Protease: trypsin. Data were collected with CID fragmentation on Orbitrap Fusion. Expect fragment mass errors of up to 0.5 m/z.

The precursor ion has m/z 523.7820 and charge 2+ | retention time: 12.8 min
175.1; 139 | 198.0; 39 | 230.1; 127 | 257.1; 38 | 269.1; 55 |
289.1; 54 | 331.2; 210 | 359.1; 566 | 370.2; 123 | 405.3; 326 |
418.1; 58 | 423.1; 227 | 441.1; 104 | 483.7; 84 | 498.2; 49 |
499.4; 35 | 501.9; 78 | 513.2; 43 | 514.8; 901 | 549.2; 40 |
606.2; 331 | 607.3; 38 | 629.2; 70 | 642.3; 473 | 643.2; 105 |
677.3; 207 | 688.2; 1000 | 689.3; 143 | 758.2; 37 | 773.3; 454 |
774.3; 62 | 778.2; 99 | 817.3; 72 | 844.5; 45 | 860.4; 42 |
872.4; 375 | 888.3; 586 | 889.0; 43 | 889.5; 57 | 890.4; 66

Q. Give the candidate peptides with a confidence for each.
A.
  [TMT6plex]-EPGEMVR, good

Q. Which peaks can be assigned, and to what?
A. 175.1 is y1, 405.3 is y3, 688.2 is y6, 359.1 is b1, 513.2 is b3, 642.3 is b4, 773.3 is b5, 872.4 is b6, 257.1 is y2-NH3, 331.2 is a1, 844.5 is a6, 514.8 is precursor-H2O 2+, 643.2 is b4 iso1, 689.3 is y6 iso1, 774.3 is b5 iso1

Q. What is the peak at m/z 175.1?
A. You are looking at y1 at m/z 175.1, which corresponds to the last residue (R), charge 1+.

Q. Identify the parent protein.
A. Transcription termination/antitermination protein NusG (nusG, P0AFG1), residues 129 to 135.

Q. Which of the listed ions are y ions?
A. y1, y3 and y6.

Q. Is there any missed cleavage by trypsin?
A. None present.